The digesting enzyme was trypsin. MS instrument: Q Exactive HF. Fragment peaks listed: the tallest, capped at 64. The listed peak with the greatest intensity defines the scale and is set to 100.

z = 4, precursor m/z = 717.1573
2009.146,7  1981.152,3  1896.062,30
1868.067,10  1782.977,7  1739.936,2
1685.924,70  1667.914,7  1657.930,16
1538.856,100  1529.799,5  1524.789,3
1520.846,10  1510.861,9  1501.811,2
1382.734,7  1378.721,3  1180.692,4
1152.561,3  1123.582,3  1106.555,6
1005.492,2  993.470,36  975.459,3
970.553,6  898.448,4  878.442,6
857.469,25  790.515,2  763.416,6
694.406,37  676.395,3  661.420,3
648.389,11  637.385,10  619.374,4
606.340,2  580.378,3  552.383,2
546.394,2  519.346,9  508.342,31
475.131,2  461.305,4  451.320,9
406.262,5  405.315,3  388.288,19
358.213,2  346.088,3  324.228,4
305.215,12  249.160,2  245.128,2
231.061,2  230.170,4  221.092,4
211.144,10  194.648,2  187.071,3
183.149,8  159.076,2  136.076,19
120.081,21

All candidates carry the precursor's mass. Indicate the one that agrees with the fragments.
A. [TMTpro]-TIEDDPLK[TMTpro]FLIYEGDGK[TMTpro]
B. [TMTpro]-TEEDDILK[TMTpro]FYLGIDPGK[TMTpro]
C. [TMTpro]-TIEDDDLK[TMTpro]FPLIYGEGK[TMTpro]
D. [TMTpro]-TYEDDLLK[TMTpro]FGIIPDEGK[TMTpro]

Answer: C
b and y ions matched to peaks: 7 for A, 3 for B, 19 for C and 4 for D.

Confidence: 99%
What each peak is: 120.081 (Imm-F), 136.076 (Imm-Y), 159.076 (int GE-CO), 183.149 (int PL-CO), 187.071 (int GE), 211.144 (int PL), 221.092 (int YG), 231.061 (int DD), 245.128 (int FP), 305.215 (cleaved tag), 324.228 (int PLI), 346.088 (int DDD), 358.213 (int FPL), 406.262 (b(1)), 451.320 (y(1)), 475.131 (int EDDD), 508.342 (y(2)), 519.346 (b(2)), 546.394 (int LK[TMTpro]), 552.383 (int K[TMTpro]F-CO), 580.378 (int K[TMTpro]F), 619.374 (y(3)-H2O), 637.385 (y(3)), 648.389 (b(3)), 661.420 (int DLK[TMTpro]), 676.395 (y(4)-H2O), 694.406 (y(4)), 763.416 (b(4)), 790.515 (int LK[TMTpro]FP), 857.469 (y(5)), 878.442 (b(5)), 970.553 (y(6)), 975.459 (b(6)-H2O), 993.470 (b(6)), 1106.555 (b(7)), 1180.692 (y(8)), 1510.861 (a(8)), 1520.846 (b(8)-H2O), 1538.856 (b(8)), 1657.930 (a(9)), 1667.914 (b(9)-H2O), 1685.924 (b(9)), 1782.977 (b(10)), 1868.067 (a(11)), 1896.062 (b(11)), 1981.152 (a(12)), 2009.146 (b(12))